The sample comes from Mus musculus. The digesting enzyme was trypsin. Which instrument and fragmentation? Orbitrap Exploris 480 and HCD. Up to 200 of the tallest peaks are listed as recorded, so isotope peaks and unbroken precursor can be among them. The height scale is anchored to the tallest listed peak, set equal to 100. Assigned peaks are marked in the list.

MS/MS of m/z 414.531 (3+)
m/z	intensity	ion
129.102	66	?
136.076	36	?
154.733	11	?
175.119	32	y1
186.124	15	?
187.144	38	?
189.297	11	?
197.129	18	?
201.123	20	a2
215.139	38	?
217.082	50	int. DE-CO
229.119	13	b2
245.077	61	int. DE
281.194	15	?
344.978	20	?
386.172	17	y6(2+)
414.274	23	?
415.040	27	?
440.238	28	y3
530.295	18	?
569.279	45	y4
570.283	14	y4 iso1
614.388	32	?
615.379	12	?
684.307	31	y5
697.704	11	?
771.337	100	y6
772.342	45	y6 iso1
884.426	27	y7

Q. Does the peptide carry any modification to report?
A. No reportable modification.

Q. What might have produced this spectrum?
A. IDELSDEQHR
Estimated confidence: near certain, 99%
Other possibilities: nothing close

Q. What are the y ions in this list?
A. y1, y3, y4, y5, y6 and y7.

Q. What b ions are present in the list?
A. b2.

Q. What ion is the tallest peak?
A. Peak m/z 771.337 -> y6: the last 6 residues (SDEQHR), charge 1+.